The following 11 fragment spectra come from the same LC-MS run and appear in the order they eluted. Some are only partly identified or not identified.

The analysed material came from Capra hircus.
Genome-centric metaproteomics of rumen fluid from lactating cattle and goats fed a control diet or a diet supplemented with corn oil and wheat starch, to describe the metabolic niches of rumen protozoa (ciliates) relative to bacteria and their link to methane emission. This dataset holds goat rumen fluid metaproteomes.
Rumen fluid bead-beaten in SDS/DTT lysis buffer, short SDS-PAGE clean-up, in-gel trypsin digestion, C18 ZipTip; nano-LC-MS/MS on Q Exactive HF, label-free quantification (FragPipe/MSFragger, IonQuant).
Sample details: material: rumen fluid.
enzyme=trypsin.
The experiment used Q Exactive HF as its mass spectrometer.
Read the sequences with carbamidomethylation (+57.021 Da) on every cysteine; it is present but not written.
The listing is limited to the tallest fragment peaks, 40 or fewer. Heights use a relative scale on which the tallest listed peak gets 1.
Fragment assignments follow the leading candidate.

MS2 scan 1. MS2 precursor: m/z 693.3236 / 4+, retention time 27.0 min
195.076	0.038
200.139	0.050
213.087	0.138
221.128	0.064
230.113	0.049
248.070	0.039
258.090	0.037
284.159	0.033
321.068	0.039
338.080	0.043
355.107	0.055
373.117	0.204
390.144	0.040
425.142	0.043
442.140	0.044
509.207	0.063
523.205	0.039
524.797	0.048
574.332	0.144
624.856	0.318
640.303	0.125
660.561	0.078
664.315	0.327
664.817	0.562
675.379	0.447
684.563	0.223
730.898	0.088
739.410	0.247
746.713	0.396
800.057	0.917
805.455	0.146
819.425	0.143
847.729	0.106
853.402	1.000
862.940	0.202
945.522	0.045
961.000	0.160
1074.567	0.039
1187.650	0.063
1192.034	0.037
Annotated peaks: 805.46 is y7 | 524.80 is y9++ | 574.33 is y10++ | 624.86 is y11++ | 675.38 is y12++ | 739.41 is y13++ | 819.43 is y14++ | 862.94 is y15++ | 961.00 is y17++ | 664.32 is y22++++ | 213.09 is b2 | 373.12 is b3 | 425.14 is b6++ | 523.21 is b8++ | 730.90 is y13-NH3++ | 195.08 is b2-H2O | 355.11 is b3-H2O | 284.16 is internal PVS | 390.14 is internal CQT
Proposed peptides:
1. DPCCCRPVSCQTTVSRPVTFVSR selected as M+1 (very high)
Explained intensity: 42%

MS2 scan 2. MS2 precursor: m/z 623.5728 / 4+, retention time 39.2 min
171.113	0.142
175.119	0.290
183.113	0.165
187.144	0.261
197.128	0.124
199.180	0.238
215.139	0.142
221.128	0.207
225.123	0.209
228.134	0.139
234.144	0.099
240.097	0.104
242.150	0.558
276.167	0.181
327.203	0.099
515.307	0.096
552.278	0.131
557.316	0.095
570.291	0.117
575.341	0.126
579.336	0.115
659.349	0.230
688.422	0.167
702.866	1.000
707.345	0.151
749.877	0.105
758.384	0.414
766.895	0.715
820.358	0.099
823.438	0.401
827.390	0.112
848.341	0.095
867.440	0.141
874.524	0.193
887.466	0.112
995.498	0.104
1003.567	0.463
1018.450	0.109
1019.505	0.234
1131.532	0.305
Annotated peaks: 175.12 is y1 | 515.31 is y8++ | 579.34 is y9++ | 659.35 is y10++ | 702.87 is y11++ | 766.90 is y12++ | 823.44 is y13++ | 887.47 is y14++ | 995.50 is y16++ | 228.13 is b2 | 327.20 is b3 | 758.38 is y12-NH3++ | 570.29 is b6-H2O | 827.39 is b8-H2O | 242.15 is internal QL
Proposed peptides:
1. QVVSSSEQLQSCQTEIIELRR selected as M+1 (very high)
Explained intensity: 51%

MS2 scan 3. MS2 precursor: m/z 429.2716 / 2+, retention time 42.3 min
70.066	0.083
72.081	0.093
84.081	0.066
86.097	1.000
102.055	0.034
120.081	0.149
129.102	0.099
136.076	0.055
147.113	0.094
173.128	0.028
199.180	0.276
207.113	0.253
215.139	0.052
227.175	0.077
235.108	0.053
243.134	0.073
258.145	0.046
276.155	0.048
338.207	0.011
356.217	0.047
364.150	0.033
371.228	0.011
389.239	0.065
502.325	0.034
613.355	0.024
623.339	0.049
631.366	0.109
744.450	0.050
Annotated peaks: 147.11 is y1 | 276.16 is y2 | 389.24 is y3 | 502.33 is y4 | 631.37 is y5 | 744.45 is y6 | 227.18 is b2 | 356.22 is b3 | 129.10 is y1-H2O | 258.15 is y2-H2O | 371.23 is y3-H2O | 613.36 is y5-H2O | 338.21 is b3-H2O | 199.18 is a2 | 215.14 is internal IE-CO | 243.13 is internal IE | 84.08 is Imm-K-NH3 | 86.10 is Imm-L/I | 102.06 is Imm-E
Proposed peptides:
1. LIELLEK (very low)
2. IIEIIEK (very low)
3. LIELIEK (very low)
4. LIEIIEK (very low)
I/L variants: identical fragment masses.

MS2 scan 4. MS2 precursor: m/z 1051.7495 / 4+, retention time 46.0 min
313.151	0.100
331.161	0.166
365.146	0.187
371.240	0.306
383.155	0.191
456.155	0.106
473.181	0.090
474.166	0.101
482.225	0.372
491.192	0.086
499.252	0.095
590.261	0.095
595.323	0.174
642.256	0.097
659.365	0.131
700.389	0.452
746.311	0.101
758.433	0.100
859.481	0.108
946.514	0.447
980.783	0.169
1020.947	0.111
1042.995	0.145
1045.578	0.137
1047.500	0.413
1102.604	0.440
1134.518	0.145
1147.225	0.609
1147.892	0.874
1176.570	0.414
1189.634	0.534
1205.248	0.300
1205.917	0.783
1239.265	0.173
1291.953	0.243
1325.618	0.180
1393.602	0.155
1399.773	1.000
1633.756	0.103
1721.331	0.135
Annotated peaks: 371.24 is y3 | 659.37 is y5 | 758.43 is y6 | 859.48 is y7 | 946.51 is y8 | 1045.58 is y9 | 1102.60 is y10 | 1189.63 is y11 | 595.32 is y11++ | 1399.77 is y13 | 700.39 is y13++ | 1147.23 is y31+++ | 1205.25 is y33+++ | 331.16 is b3 | 491.19 is b4 | 590.26 is b5 | 313.15 is b3-H2O | 473.18 is b4-H2O | 474.17 is b4-NH3 | 746.31 is b7-H2O | 1134.52 is b20-NH3++ | 1393.60 is b25-H2O++
Proposed peptides:
1. QTTCVSSPCSTTCSRPLTFISSGCQPLSGVSTVCKPVR selected as M+1 (moderate)
2. QTTCVSSPCSTTCSRPLTFISSGCQ(deam)PLSGVSTVCKPVR (very low)
The 1 Da shift has two readings: isotope or deamidation.

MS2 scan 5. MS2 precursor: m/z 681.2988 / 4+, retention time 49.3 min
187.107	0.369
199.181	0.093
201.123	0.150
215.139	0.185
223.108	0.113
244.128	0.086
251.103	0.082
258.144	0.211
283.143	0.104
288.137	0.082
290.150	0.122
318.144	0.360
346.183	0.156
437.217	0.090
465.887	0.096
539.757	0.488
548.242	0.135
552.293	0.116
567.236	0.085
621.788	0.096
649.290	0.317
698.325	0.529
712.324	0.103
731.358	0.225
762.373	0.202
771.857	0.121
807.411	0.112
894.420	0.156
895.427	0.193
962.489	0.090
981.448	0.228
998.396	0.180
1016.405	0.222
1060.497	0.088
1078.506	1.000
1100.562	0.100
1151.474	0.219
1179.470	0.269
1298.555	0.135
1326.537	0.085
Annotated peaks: 731.36 is y6 | 894.42 is y7 | 981.45 is y8 | 1078.51 is y9 | 539.76 is y9++ | 698.33 is y12++ | 465.89 is y12+++ | 771.86 is y13++ | 552.29 is b4 | 712.32 is b5 | 1016.41 is b8 | 1179.47 is b9 | 1326.54 is b10 | 1060.50 is y9-H2O | 998.40 is b8-H2O | 1151.47 is a9 | 223.11 is internal SY-CO | 251.10 is internal SY | 318.14 is internal PGY | 895.43 is y7 13C
Proposed peptides:
1. TRFFCCGSYFPGYPSYGTNFHR selected as M+1 (high)
Explained intensity: 63%
Organism: Capra hircus

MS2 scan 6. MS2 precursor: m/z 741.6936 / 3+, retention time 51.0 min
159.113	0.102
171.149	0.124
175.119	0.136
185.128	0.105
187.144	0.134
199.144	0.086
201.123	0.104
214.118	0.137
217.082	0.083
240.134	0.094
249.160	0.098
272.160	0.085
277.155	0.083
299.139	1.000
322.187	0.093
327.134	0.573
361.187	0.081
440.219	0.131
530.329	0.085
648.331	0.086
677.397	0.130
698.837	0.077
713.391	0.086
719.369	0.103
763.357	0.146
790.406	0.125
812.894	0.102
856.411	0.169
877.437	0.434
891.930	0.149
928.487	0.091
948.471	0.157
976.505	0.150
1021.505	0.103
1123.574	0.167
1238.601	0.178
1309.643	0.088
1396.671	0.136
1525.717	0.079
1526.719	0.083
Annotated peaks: 648.33 is y5 | 719.37 is y6 | 790.41 is y7 | 877.44 is y8 | 976.51 is y9 | 1123.57 is y10 | 1238.60 is y11 | 1309.64 is y12 | 1396.67 is y13 | 698.84 is y13++ | 1525.72 is y14 | 763.36 is y14++ | 812.89 is y15++ | 856.41 is y16++ | 891.93 is y17++ | 948.47 is y18++ | 327.13 is b2 | 440.22 is b3 | 299.14 is a2 | 185.13 is internal LA | 217.08 is internal ES | 249.16 is internal YL-CO | 272.16 is internal LAS | 277.16 is internal YL | 1526.72 is y14 13C
Proposed peptides:
1. YYLASVESADFVSAAEESRK selected as M+1 (very high)
Explained intensity: 74%

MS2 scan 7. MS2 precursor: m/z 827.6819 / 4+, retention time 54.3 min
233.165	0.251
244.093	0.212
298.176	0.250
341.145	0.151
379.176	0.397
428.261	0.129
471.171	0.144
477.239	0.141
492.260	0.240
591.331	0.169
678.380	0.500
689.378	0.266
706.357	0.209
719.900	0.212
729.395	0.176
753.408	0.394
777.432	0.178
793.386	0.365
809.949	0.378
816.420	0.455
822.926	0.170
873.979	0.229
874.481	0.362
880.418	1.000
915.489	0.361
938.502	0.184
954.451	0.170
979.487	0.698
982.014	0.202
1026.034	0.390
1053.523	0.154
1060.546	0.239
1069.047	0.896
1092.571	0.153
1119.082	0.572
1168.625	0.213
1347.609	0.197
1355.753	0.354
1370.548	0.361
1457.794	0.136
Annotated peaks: 689.38 is y11++ | 753.41 is y12++ | 809.95 is y13++ | 873.98 is y14++ | 938.50 is y15++ | 982.01 is y16++ | 1069.05 is y18++ | 341.15 is b3-H2O | 471.17 is b4-NH3 | 954.45 is b8-NH3 | 477.24 is b8-H2O++ | 1053.52 is b9-NH3 | 822.93 is precursor-NH3++++ | 874.48 is y14++ 13C
Proposed peptides:
1. QTEELNKQVVSSSEQLQSYQAEIIELRR selected as M+2 (moderate)
2. QTEELN(deam)KQVVSSSEQLQSYQAEIIELRR selected as M+1 (very low)
The 1 Da shift has two readings: isotope or deamidation.

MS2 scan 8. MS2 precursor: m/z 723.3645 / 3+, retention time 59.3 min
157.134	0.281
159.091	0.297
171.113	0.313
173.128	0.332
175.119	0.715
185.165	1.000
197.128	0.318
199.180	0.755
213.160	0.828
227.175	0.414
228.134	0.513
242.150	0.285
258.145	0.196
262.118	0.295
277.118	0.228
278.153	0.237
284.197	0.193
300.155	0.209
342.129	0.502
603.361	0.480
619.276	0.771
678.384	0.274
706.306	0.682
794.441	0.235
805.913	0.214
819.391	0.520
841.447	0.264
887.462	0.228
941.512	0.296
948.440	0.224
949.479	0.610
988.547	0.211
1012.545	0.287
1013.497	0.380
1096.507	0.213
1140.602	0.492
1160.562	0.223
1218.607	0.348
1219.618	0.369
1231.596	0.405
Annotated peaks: 278.15 is y2 | 619.28 is y5 | 706.31 is y6 | 819.39 is y7 | 948.44 is y8 | 794.44 is b7-NH3 | 941.51 is b8-NH3
Proposed peptides:
1. VKENIQVFNFELSPEDMK selected as M+1 (high)
Explained intensity: 19%
Organism: Capra hircus

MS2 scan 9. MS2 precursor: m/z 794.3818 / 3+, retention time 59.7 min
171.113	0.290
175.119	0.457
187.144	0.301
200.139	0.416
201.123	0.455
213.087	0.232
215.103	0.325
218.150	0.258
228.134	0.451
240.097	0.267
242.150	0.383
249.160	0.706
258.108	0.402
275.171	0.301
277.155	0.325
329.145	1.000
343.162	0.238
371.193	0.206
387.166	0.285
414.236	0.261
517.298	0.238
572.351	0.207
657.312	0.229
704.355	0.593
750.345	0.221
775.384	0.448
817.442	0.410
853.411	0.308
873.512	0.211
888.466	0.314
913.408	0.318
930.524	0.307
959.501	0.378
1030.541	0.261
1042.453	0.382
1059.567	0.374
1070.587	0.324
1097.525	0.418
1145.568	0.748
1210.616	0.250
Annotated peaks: 275.17 is y2 | 750.35 is y6 | 913.41 is y7 | 1042.45 is y8 | 277.16 is b2 | 853.41 is b7 | 1097.53 is b9 | 1210.62 is b10 | 249.16 is a2 | 329.15 is internal DNV | 371.19 is internal LQE
Proposed peptides:
1. LYGEKDFPFLQEYM(ox)DNVQK selected as M+1 (high)
Explained intensity: 31%
Organism: Capra hircus

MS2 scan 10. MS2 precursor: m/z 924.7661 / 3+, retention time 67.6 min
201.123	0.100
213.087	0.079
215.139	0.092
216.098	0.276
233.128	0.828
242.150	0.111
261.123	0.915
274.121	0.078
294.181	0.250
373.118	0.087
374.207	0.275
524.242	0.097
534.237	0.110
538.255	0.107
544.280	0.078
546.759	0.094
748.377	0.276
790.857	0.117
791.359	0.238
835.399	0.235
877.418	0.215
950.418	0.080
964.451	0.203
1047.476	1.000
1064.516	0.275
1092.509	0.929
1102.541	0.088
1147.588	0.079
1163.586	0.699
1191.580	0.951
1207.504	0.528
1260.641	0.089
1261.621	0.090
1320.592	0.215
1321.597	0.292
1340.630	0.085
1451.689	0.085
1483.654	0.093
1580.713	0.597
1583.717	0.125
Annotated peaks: 294.18 is y2 | 544.28 is y4 | 835.40 is y6 | 950.42 is y7 | 1047.48 is y8 | 524.24 is y8++ | 1207.50 is y9 | 1320.59 is y10 | 1483.65 is y11 | 1580.71 is y12 | 790.86 is y12++ | 748.38 is b5 | 877.42 is b6 | 964.45 is b7 | 1092.51 is b8 | 546.76 is b8++ | 1191.58 is b9 | 1451.69 is b11 | 1064.52 is a8 | 1163.59 is a9 | 213.09 is internal PD | 216.10 is internal SQ | 233.13 is internal PY-CO | 261.12 is internal PY | 274.12 is internal IC | 373.12 is internal CPD | 374.21 is internal PYI | 534.24 is internal PYIC | 791.36 is y12++ 13C | 1321.60 is y10 13C
Proposed peptides:
1. IREWYESQVPYICPDYQSYFK selected as M+1 (very high)
Explained intensity: 91%
Organism: Capra hircus

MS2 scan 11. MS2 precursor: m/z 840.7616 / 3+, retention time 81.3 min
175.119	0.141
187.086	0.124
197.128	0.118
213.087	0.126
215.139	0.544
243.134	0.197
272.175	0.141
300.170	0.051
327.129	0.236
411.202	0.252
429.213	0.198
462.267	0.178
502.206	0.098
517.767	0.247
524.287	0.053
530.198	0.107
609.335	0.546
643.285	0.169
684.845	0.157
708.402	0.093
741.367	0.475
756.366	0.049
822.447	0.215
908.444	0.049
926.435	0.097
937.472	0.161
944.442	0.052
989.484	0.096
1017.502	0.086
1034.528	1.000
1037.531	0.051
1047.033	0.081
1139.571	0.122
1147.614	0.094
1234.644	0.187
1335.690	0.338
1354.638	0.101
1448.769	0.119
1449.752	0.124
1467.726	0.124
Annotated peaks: 175.12 is y1 | 462.27 is y4 | 609.34 is y5 | 708.40 is y6 | 822.45 is y7 | 937.47 is y8 | 1034.53 is y9 | 517.77 is y9++ | 1147.61 is y10 | 1234.64 is y11 | 1335.69 is y12 | 1448.77 is y13 | 989.48 is y17++ | 243.13 is b2 | 429.21 is b3 | 1017.50 is y9-NH3 | 411.20 is b3-H2O | 524.29 is b4-H2O | 1354.64 is b11-H2O | 1467.73 is b12-H2O | 215.14 is a2 | 213.09 is internal PD | 272.18 is internal LW-CO | 300.17 is internal LW | 327.13 is internal PDN | 530.20 is internal YDNH
Proposed peptides:
1. ELWLYDNHITSLPDNVFSSLR selected as M+1 (very high)
Explained intensity: 76%